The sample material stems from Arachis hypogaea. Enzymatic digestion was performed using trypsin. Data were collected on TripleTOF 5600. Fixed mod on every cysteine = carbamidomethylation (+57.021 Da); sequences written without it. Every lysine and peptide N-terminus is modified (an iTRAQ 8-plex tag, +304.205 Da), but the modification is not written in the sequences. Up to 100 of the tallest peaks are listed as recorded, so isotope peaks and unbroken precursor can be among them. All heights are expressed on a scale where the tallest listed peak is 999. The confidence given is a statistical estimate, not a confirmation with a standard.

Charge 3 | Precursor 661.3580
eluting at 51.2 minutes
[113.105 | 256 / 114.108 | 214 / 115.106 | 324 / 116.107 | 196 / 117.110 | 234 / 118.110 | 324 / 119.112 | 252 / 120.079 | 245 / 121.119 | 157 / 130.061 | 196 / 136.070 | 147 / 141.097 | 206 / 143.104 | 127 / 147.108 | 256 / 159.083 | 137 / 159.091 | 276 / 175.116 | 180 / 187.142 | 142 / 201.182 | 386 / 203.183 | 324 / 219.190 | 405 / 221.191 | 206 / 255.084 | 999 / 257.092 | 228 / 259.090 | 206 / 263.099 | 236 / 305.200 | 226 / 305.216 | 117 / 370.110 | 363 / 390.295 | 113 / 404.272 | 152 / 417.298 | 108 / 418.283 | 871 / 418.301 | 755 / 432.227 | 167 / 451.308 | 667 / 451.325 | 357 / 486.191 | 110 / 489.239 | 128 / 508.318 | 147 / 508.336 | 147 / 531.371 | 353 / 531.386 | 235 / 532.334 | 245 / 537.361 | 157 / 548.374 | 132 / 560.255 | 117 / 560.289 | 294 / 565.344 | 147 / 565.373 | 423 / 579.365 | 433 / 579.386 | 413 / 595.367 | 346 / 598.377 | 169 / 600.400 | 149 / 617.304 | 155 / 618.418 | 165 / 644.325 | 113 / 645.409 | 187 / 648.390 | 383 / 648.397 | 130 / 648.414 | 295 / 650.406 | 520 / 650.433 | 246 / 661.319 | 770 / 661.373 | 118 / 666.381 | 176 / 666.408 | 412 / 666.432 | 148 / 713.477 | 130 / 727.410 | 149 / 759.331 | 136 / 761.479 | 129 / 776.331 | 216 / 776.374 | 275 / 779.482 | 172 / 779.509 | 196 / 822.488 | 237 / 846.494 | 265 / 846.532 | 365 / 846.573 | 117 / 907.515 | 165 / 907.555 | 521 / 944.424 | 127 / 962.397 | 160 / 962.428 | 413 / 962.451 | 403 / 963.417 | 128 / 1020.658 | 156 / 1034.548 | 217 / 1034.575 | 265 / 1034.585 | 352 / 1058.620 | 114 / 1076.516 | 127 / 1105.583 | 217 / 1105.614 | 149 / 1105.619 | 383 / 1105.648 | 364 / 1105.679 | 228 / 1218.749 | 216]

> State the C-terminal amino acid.
Arginine, R.

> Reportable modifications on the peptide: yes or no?
Negative.

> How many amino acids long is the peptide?
Peptide length = 14 residues.

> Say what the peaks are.
175.116  y1
432.227  y3
489.239  y4
560.289  y5
962.428  y8
418.301  b1
565.373  b2
666.408  b3
779.509  b4
907.555  b5
1020.658  b6
759.331  y7-NH3
944.424  y8-H2O
648.397  b3-H2O
761.479  b4-H2O
390.295  a1
537.361  a2
159.091  Imm-W
305.216  tag ion
113.105  tag reporter
114.108  tag reporter
115.106  tag reporter
116.107  tag reporter
117.110  tag reporter
118.110  tag reporter
119.112  tag reporter
121.119  tag reporter

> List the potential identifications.
* LFTLQIWDTAGQER - near certain